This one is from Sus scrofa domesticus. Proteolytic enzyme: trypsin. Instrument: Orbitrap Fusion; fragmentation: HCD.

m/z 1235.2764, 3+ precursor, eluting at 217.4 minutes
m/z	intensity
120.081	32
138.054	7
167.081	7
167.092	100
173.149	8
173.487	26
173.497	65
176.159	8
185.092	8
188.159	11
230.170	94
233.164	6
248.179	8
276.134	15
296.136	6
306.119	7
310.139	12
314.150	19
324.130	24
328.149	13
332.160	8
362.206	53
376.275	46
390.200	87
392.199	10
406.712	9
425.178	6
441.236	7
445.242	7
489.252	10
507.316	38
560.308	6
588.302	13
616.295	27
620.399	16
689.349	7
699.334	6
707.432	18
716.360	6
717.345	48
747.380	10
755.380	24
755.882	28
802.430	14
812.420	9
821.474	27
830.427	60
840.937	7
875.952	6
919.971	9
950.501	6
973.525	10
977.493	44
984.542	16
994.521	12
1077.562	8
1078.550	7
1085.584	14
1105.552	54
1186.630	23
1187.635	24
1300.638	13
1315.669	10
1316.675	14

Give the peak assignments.
376.275 = y(1); 507.316 = y(2); 620.399 = y(3); 707.432 = y(4); 821.474 = y(5); 984.542 = y(6); 1085.584 = y(7); 1186.630 = y(8); 1315.669 = y(9); 755.380 = y(10)²⁺; 875.952 = y(13)²⁺; 390.200 = b(1); 616.295 = b(3); 717.345 = b(4); 830.427 = b(5); 977.493 = b(6); 1105.552 = b(7); 699.334 = b(4)-H2O; 812.420 = b(5)-H2O; 362.206 = a(1); 588.302 = a(3); 689.349 = a(4); 802.430 = a(5); 1077.562 = a(7); 167.081 = PS-H2O internal; 185.092 = PS internal; 276.134 = FQ internal; 296.136 = H[Carbamidomethyl]E-CO internal; 306.119 = H[Carbamidomethyl]E-H2O internal; 310.139 = PET-H2O internal; 314.150 = PSF-H2O internal; 324.130 = H[Carbamidomethyl]E internal; 328.149 = PET internal; 332.160 = PSF internal; 425.178 = H[Carbamidomethyl]ET internal; 441.236 = PETL internal; 445.242 = PSFI internal; 716.360 = PETLFQ internal; 120.081 = immonium F; 230.170 = cleaved tag; 755.882 = y(10)²⁺+i; 1187.635 = y(8)+i; 1316.675 = y(9)+i

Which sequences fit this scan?
* [TMT6plex]-C[Carbamidomethyl]PETLFQPSFIGMESAGIH[Carbamidomethyl]ETTYNSIMK[TMT6plex] (probable, 90%)

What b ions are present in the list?
b1, b3, b4, b5, b6 and b7.